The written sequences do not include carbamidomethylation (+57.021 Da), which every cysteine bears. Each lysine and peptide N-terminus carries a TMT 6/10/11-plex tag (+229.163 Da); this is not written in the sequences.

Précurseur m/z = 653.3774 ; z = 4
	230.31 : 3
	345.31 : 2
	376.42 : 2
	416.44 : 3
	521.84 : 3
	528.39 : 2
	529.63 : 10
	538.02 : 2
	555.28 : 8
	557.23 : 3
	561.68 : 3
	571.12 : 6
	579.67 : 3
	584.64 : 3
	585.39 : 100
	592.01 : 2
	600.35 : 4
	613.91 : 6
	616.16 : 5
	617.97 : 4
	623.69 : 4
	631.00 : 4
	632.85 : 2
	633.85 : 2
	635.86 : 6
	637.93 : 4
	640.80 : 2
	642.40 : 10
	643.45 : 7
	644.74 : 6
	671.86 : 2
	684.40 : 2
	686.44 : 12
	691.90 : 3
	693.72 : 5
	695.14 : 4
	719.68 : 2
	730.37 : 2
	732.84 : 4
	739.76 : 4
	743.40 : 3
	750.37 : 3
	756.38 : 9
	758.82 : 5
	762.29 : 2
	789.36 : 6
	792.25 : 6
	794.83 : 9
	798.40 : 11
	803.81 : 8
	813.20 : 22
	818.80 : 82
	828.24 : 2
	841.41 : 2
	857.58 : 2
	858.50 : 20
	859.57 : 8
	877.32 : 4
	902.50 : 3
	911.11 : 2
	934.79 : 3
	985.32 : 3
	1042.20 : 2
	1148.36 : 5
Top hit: DAILTDAVKLAKECGYR
Estimated confidence: high
Chemical formula: C107[13C]12H199N26[15N]3O33S | Calculated mass: 2609.4819 Da | Backbone bonds with an ion: 10 of 16 | From protein: Pyruvate carboxylase 1 (PYC1, P11154) | Protein positions: 273-289 | Species: Saccharomyces cerevisiae | Neutral mass: 2609.480 Da | Residues the ladder does not order: A7-V8, K9-K12, C14-Y16
Fragment annotation: 345.31 b_1+, 416.44 b_2+, 529.63 b_3+, 555.28 y_4+, 585.39 y_11+++, 642.40 b_4+, 684.40 y_5+, 686.44 b_13+++, 743.40 b_5+, 756.38 y_16+++, 792.25 y_9++, 813.20 b_16+++, 858.50 b_6+, 859.57 b_6+ iso1, 877.32 y_11++, 934.79 y_12++, 985.32 y_13++

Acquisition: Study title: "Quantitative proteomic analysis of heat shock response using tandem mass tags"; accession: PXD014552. The sample is from Saccharomyces cerevisiae. Sample details: run type: fraction series; method: TMT 2-plex, multinotch SPS-MS3, Orbitrap Fusion; fraction: super-fraction 12. MS2 resolution: low (0.5 m/z tolerance).